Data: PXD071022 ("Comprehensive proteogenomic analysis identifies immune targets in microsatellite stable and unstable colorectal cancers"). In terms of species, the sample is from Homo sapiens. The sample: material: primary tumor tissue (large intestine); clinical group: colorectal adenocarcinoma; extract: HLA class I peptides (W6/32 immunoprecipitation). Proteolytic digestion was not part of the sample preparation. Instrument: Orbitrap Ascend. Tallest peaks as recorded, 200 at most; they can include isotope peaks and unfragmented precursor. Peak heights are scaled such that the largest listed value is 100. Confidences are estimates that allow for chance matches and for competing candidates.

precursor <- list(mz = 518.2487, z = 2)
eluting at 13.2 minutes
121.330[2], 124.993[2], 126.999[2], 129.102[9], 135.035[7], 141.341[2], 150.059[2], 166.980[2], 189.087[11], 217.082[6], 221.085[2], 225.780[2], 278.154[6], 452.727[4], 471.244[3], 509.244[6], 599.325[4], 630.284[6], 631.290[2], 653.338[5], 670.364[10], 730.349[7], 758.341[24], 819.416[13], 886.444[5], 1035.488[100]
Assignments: 150.059 [y1]; 189.087 [a2]; 217.082 [b2]; 278.154 [y2]; 509.244 [precursor-H2O++]; 630.284 [b6]; 631.290 [b6 M+1]; 730.349 [a7]; 758.341 [b7]; 819.416 [y7]; 886.444 [b8]; 1035.488 [precursor]
First choice: SEADRAQKM
Estimated confidence: 0.99
Molecular formula: C40H70N14O16S
Precursor mass error: +1.3 ppm
Intensity explained: 76%
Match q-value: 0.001
Protein's organism: Homo sapiens
Observed mass: 1034.483 Da
Residues the ladder does not order: S1-E2, A3-A6